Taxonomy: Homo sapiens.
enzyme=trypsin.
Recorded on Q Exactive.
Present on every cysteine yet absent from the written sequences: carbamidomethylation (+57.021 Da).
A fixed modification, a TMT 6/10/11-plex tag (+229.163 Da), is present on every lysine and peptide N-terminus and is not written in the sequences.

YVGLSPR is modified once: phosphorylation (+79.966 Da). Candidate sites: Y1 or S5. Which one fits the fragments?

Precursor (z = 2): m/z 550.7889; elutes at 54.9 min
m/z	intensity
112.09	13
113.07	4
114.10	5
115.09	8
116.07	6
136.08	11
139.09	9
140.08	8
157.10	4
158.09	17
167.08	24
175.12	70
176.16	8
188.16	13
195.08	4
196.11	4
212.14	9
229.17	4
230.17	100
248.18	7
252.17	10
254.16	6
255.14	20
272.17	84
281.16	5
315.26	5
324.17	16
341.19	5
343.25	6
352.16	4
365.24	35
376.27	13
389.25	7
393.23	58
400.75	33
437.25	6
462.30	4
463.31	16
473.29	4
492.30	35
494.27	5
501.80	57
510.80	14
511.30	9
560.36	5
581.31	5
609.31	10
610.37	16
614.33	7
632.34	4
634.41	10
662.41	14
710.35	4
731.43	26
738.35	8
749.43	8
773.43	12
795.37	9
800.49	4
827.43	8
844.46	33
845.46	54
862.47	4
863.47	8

S5 bears the modification, and the peptide is YVGLS[Phospho]PR. Agreement with b1 at 393.23, b2 at 492.30 and b4 at 662.41 is found for S5 but not for Y1.

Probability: 0.99
Ions assigned: y1 175.12, y2 272.17, b1 393.23, b2 492.30, b4 662.41, y1-NH3 158.09, y2-H2O 254.16, y2-NH3 255.14, y3-H3PO4 341.19, y5-H3PO4 511.30, y6-H3PO4 610.37, b5-H3PO4 731.43, a1 365.24, a4 634.41, parent-H3PO4++ 501.80, internal VG 157.10, imm. R-NH3 112.09, imm. Y 136.08, tag ion 230.17